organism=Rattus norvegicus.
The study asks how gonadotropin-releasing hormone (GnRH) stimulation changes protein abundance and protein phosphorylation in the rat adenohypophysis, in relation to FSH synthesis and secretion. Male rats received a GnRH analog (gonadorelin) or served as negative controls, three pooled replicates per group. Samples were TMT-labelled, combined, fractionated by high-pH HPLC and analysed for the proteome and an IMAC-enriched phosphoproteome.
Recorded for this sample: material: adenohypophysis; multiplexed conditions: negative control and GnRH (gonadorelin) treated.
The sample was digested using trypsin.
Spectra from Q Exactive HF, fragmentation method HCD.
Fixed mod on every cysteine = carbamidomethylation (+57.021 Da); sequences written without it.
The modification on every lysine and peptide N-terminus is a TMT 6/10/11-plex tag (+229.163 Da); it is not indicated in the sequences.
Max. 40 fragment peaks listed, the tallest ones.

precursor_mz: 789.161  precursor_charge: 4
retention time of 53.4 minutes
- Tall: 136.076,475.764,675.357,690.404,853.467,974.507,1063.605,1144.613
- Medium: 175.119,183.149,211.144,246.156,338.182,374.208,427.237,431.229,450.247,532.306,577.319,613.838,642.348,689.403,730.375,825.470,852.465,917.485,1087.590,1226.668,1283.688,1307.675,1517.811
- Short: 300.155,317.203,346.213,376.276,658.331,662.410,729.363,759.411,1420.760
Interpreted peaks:
mz,ion
376.276,y1
658.331,b4
729.363,b5
317.203,a1
Proposed peptide: DPDTAIDDAQVELDAQALFQAGELK + a sodium ion in place of a proton (+21.982 Da) (site open), probability 0.30; or RLRGM(ox)GQAEAMAAYLALAAQCPGFGAAR, probability 0.25
Another sequence also explains some of the peaks.
Measured neutral mass: 3152.615 Da